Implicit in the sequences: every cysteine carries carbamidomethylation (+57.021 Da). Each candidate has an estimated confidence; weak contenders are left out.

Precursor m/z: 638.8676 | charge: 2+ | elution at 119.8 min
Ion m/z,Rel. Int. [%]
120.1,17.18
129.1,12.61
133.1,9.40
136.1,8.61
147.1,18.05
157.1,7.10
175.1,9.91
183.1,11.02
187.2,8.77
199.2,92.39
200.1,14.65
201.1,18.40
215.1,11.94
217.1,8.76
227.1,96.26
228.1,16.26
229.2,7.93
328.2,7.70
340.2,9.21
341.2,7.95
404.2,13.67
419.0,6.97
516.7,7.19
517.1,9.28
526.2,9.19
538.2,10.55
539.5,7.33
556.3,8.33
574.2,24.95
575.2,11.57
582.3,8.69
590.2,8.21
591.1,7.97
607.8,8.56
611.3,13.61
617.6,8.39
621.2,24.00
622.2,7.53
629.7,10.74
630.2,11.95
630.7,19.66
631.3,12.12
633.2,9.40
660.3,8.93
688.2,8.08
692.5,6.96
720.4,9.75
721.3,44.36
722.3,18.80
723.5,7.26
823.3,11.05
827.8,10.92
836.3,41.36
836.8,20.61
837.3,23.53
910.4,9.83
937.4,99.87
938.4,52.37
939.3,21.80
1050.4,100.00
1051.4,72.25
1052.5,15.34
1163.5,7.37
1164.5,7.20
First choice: IIITDFGLASAR
Match confidence: 0.99
Modifications: none
Chemical formula: C58H97N15O17
Calculated mass: 1275.7187 Da
Precursor mass error: +1.5 ppm
Explained intensity: 62%
Backbone bonds with an ion: 9 of 11
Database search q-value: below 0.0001
Source protein: Serine/threonine-protein kinase H1 (Pskh1, Q91YA2)
Location: 235-246
Order not shown by the fragments: A9-A11
What each peak is:
m/z 175.1: y1 +R
m/z 404.2: y4 +ASA
m/z 517.1: y5 +L
m/z 574.2: y6 +G
m/z 721.3: y7 +F
m/z 836.3: y8 +D
m/z 419.0: y8^2
m/z 937.4: y9 +T
m/z 1050.4: y10 +I
m/z 1163.5: y11 +I
m/z 582.3: y11^2
m/z 227.1: b2 +II
m/z 340.2: b3 +I
m/z 556.3: b5 +TD
m/z 157.1: y1-18
m/z 516.7: y10-18^2
m/z 538.2: b5-18
m/z 199.2: a2
m/z 629.7: precursor-18^2
m/z 120.1: imm(F)
m/z 575.2: y6 M+1
m/z 722.3: y7 M+1
m/z 938.4: y9 M+1
m/z 1051.4: y10 M+1

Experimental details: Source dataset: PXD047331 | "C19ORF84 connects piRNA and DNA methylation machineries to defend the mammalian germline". The biological material was derived from Mus musculus. Proteolysis was carried out with trypsin. The fragmentation method was HCD, and the measurements were made on Orbitrap Fusion Lumos. Fragments were measured at unit resolution, so match them within 0.5 m/z.